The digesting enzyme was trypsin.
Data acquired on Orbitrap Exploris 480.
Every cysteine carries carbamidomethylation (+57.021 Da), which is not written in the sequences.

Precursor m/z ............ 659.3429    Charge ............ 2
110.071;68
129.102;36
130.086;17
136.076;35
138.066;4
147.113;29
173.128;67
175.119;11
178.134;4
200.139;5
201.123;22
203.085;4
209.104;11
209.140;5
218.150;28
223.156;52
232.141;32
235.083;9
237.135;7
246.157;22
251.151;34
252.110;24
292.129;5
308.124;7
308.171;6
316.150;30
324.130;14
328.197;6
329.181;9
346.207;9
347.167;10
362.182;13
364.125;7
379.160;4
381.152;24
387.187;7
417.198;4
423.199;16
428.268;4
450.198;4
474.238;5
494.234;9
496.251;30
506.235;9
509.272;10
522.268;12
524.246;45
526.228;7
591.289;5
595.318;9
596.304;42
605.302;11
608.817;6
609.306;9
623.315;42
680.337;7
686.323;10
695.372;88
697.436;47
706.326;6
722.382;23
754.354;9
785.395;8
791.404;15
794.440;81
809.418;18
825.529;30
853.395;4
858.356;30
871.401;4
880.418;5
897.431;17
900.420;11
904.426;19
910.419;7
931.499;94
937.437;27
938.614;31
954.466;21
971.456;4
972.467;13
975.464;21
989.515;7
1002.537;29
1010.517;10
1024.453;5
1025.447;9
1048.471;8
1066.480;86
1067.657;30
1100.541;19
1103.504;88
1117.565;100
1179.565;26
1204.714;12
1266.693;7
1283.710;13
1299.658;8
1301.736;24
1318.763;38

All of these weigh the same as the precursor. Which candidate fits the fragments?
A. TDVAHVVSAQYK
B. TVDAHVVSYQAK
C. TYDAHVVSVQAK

Final answer: B, TVDAHVVSYQAK.

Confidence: 0.99
What each peak is: y1 at 147.113 | y2 at 218.150 | y3 at 346.207 | y4 at 509.272 | y5 at 596.304 | y6 at 695.372 | y7 at 794.440 | y8 at 931.499 | y9 at 1002.537 | y10 at 1117.565 | y11²⁺ at 608.817 | b2 at 201.123 | b3 at 316.150 | b4 at 387.187 | b5 at 524.246 | b6 at 623.315 | b7 at 722.382 | b8 at 809.418 | b10 at 1100.541 | y1-H2O at 129.102 | y1-NH3 at 130.086 | y2-H2O at 200.139 | y3-H2O at 328.197 | y3-NH3 at 329.181 | b5-H2O at 506.235 | b6-H2O at 605.302 | b8-H2O at 791.404 | b9-H2O at 954.466 | a2 at 173.128 | a5 at 496.251 | a6 at 595.318 | int(AH) at 209.104 | int(HV-CO) at 209.140 | int(HV) at 237.135 | int(YQ) at 292.129 | int(AHV) at 308.171 | int(DAH) at 324.130 | int(SYQ) at 379.160 | int(VDAH) at 423.199 | int(SYQA) at 450.198 | imm(H) at 110.071 | imm(Y) at 136.076